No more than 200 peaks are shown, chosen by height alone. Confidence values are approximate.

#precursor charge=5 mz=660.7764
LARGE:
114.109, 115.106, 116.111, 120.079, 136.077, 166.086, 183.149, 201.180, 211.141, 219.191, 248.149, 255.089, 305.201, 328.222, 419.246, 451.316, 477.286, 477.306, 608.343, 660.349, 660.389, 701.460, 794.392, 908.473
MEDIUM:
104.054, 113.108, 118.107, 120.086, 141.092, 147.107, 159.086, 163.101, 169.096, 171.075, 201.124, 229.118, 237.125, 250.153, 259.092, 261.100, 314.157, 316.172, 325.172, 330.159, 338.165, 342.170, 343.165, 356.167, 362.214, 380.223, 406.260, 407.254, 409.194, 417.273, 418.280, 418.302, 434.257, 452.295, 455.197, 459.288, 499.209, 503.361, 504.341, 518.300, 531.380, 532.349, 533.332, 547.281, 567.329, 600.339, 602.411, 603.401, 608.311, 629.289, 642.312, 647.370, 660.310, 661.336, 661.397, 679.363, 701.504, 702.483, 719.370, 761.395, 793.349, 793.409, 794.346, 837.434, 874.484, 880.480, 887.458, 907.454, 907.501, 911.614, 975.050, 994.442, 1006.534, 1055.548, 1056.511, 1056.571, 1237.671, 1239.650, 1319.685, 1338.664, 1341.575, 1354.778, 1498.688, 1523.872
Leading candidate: (+304.21)-TAMADLVLDNLEAHFLGK(+304.21)PLLTPLV
Match confidence: 0.90
Calculated monoisotopic mass: 3298.8824 Da
Mass error: -11.1 ppm
Bond coverage: 8 of 24
Marked peaks: 104.054: imm(M), 113.108: reporter ion, 114.109: reporter ion, 115.106: reporter ion, 116.111: reporter ion, 118.107: reporter ion, 328.222: y3, 406.260: b1, 459.288: b2-H2O, 477.306: b2, 608.343: b3, 679.363: b4, 794.392: b5, 907.501: b6, 1006.534: b7

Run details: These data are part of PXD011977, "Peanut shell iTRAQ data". Sample from Arachis hypogaea. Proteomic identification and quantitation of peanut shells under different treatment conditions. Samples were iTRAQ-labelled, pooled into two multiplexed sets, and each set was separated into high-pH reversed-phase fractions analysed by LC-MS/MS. Sample details: run type: fraction series; material: shell; extract: high-pH reversed-phase peptide fraction; itraq channels: mixed treatment conditions. Proteolytic enzyme: trypsin. The peptides were measured on TripleTOF 5600.